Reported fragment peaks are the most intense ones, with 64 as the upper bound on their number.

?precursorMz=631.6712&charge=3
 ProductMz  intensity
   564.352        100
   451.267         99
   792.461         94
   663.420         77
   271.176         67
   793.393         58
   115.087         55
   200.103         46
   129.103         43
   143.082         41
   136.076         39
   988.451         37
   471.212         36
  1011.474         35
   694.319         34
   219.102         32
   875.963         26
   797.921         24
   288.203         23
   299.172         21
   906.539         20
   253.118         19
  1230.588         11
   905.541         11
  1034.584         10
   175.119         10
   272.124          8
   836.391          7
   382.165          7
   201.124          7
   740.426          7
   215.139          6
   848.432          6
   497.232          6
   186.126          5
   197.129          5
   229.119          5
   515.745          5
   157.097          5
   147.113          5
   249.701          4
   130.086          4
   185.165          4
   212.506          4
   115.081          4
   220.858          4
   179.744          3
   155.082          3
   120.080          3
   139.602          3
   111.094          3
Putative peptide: AAGVN(+0.98)TTDKEIEVLYIR
Probability correct: 99%
Modifications: deamidation on N5
Formula: C83H137N21O29
Explained intensity: 73%
Cleavages seen: 11 of 16
Organism: Homo sapiens
Neutral mass: 1891.992 Da
Marked peaks: 564.352: y_4 | 451.267: y_3 | 792.461: y_6 | 663.420: y_5 | 271.176: y_2-NH3 | 115.087: a_2 | 200.103: b_3 | 129.103: GV-CO internal | 143.082: b_2 | 136.076: imm Y | 988.451: b_10 | 875.963: y_15^2+ | 797.921: y_13^2+ | 288.203: y_2 | 299.172: b_4 | 1230.588: b_12 | 905.541: y_7 | 1034.584: y_8 | 175.119: y_1 | 272.124: GVN(+0.98) internal | 201.124: EV-CO internal | 497.232: b_6-H2O | 229.119: EV internal | 157.097: GV internal

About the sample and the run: Derived from Homo sapiens. enzyme=trypsin. MS2 fragmentation method: HCD.